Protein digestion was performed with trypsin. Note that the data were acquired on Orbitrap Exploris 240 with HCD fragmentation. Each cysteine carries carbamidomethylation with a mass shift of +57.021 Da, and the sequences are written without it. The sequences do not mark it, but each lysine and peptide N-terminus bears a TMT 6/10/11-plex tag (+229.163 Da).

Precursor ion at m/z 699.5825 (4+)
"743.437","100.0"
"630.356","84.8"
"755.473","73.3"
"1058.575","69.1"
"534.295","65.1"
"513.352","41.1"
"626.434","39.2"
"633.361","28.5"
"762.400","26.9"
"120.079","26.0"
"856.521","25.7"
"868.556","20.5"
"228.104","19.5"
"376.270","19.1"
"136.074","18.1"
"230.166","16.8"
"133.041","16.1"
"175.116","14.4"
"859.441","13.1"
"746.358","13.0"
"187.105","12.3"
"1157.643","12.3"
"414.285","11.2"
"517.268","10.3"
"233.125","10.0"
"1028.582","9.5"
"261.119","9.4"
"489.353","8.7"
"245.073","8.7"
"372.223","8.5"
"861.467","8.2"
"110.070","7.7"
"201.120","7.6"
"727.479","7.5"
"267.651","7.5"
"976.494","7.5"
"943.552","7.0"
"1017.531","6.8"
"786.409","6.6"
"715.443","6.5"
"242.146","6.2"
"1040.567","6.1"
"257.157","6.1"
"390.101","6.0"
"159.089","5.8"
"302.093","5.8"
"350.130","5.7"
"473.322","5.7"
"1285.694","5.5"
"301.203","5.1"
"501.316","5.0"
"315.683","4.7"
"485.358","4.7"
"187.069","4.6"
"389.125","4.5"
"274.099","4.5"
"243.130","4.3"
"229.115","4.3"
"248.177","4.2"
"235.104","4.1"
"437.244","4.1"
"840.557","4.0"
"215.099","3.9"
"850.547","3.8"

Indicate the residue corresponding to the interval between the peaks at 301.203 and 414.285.
The residue mass of leucine or isoleucine (L/I) is 113.084, which matches the gap of 113.082.

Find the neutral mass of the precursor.
Using (m/z − 1.00728) × 4, the mass is 2794.301 Da.

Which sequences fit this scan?
ALVLELCCNDESGEDVEVPYVR 99%

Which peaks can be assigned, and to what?
133.041 -> immonium C(cam), 136.074 -> immonium Y, 175.116 -> y1, 230.166 -> whole tag, 257.157 -> y2-NH3, 267.651 -> y4 2+, 274.099 -> int ESG, 301.203 -> b1, 302.093 -> int GED, 389.125 -> int DESG, 390.101 -> int CND, 414.285 -> b2, 437.244 -> y3, 485.358 -> a3, 513.352 -> b3, 517.268 -> y4-NH3, 534.295 -> y4, 626.434 -> b4, 633.361 -> y5, 727.479 -> a5, 755.473 -> b5, 762.400 -> y6, 840.557 -> a6, 850.547 -> b6-H2O, 861.467 -> y7, 868.556 -> b6, 976.494 -> y8, 1028.582 -> b7

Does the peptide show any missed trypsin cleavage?
No missed cleavages.